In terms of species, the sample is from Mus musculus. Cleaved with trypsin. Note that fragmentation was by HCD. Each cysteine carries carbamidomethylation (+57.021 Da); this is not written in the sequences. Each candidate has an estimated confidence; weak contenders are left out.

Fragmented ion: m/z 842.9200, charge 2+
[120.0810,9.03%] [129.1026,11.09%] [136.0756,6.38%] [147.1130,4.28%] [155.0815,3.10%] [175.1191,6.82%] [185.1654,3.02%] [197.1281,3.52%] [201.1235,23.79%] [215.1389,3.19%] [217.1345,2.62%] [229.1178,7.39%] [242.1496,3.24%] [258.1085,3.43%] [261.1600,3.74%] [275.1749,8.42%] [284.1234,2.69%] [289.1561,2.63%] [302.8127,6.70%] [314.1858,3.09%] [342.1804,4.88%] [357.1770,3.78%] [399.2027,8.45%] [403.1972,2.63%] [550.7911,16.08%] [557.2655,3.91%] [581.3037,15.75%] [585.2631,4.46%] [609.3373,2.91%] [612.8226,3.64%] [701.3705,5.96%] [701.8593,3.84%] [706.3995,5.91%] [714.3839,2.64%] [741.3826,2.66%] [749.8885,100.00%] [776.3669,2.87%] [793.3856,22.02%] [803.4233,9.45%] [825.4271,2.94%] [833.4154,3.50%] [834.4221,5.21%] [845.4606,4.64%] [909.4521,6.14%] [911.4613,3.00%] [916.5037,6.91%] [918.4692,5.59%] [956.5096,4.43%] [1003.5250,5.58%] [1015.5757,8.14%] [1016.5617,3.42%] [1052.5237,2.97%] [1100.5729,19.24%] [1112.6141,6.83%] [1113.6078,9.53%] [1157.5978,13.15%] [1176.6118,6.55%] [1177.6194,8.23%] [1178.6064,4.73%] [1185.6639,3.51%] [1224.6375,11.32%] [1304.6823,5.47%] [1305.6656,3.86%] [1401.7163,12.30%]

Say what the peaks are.
175.1191 is y1; 581.3037 is y5; 793.3856 is y7; 1003.5250 is y9; 1100.5729 is y10; 550.7911 is y10++; 1157.5978 is y11; 1401.7163 is y13; 749.8885 is y14++; 284.1234 is b3; 585.2631 is b6; 741.3826 is y14-NH3++; 155.0815 is GP internal; 342.1804 is PPF internal; 399.2027 is PPFG internal; 609.3373 is PFGPPI internal; 120.0810 is immonium F

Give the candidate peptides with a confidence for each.
DAPPFGPPIPN[Deamidated]GTTFR
Conf.: 0.98

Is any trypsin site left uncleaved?
No site was missed.

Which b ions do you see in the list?
b3 and b6.

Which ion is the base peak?
You are looking at y14++ at m/z 749.8885, which corresponds to the last 14 residues (PPFGPPIPNGTTFR), charge 2+.